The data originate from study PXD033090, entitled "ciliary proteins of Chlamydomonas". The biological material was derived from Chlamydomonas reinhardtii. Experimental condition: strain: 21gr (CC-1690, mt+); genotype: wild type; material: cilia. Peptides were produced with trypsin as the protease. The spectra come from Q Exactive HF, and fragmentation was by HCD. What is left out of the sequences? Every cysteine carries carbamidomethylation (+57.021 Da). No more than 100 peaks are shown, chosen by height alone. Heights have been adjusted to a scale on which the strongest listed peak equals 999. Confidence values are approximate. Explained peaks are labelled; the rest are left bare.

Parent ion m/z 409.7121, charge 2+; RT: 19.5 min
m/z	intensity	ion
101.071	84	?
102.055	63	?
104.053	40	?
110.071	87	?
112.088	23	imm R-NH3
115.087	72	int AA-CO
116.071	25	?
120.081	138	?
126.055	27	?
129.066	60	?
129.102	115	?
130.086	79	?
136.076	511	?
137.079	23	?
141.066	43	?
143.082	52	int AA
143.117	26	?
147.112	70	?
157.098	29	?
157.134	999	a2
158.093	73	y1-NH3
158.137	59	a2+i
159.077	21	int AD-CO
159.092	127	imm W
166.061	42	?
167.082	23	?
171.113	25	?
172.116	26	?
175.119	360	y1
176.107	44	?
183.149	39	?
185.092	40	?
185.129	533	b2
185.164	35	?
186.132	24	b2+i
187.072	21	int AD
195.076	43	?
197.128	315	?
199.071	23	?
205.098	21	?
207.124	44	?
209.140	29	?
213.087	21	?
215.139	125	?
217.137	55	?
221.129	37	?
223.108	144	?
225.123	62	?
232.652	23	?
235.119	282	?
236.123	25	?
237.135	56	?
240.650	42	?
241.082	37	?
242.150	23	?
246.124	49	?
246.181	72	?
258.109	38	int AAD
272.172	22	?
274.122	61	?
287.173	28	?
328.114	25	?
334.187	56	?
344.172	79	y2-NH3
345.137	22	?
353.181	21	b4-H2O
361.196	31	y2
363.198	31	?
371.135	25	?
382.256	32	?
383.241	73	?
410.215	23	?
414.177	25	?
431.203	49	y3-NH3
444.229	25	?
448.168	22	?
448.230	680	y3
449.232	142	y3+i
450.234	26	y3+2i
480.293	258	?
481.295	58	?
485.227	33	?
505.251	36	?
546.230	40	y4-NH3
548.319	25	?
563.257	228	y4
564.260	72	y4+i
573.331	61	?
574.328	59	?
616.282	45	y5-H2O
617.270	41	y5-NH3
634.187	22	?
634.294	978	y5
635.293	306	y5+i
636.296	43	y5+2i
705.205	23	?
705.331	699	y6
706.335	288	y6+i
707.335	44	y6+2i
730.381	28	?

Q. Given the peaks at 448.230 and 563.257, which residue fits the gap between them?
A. Subtraction gives 115.027, which matches the residue mass of aspartate (D) (115.027).

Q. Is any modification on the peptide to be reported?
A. No modification to report.

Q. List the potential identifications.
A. LAADSWR - 99%